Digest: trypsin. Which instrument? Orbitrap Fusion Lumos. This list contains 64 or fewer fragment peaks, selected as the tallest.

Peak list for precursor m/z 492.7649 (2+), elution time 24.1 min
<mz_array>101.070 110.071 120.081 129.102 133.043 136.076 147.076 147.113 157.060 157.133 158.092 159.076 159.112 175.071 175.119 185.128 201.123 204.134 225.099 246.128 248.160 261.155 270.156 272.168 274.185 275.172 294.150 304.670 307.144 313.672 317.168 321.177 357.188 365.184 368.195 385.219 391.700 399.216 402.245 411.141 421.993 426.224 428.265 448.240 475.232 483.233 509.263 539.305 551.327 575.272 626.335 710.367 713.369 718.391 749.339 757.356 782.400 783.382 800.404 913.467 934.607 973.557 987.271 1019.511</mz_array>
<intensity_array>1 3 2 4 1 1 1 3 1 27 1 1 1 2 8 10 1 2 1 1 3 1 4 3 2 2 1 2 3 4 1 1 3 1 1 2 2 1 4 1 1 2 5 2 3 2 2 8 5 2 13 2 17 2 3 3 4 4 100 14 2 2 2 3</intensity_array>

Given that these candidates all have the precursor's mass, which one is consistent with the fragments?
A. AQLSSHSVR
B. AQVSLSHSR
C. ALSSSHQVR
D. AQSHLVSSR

C, peptide ALSSSHQVR. Matches among the b and y ions: 2 for A, 2 for B, 11 for C and 1 for D.

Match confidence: 0.99
Fragment ions: Imm-Q 101.070; Imm-H 110.071; int SS-CO 147.076; int SS-H2O 157.060; a2 157.133; y1-NH3 158.092; int SS 175.071; y1 175.119; b2 185.128; int LS 201.123; int SH 225.099; y4²⁺ 270.156; y2 274.185; y5-H2O²⁺ 304.670; y5²⁺ 313.672; y6²⁺ 357.188; y3-NH3 385.219; y7-H2O²⁺ 391.700; y3 402.245; y8-H2O²⁺ 448.240; y4 539.305; y5 626.335; y6 713.369; y7 800.404